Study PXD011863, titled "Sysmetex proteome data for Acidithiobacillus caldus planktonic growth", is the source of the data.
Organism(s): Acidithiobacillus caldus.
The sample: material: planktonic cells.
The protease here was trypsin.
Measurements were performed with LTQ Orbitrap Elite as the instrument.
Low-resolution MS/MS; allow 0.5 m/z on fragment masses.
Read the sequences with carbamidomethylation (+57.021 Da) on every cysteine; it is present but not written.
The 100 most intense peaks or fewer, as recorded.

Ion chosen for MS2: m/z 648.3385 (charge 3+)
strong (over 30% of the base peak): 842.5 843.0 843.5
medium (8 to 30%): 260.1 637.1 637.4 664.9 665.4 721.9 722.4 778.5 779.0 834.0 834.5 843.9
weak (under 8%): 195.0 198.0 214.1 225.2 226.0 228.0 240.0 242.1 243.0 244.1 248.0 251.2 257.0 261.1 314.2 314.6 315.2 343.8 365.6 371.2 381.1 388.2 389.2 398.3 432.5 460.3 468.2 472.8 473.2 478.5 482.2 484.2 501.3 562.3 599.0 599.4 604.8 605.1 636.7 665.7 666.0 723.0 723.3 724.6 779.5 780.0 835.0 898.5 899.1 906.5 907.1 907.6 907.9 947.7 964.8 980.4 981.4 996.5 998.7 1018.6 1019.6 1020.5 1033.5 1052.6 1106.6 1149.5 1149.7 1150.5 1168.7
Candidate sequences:
  MQQLNPSEISELIRER [90%]
Modifications: none
Formula: C81H139N25O28S
Intensity explained: 36%
Cleavages seen: 5 of 15
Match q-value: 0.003
Protein: ATP synthase subunit alpha (atpA, A0A1E7YX58)
Position in protein: 1-16
Precursor neutral mass: 1941.994 Da
What each peak is:
- b2-NH3, 243.0
- b2, 260.1
- b3, 388.2
- b3+i, 389.2
- y15(3+), 604.8
- y11(2+), 664.9
- y12(2+), 721.9
- y13(2+), 778.5
- y14(2+), 842.5
- y15(2+), 906.5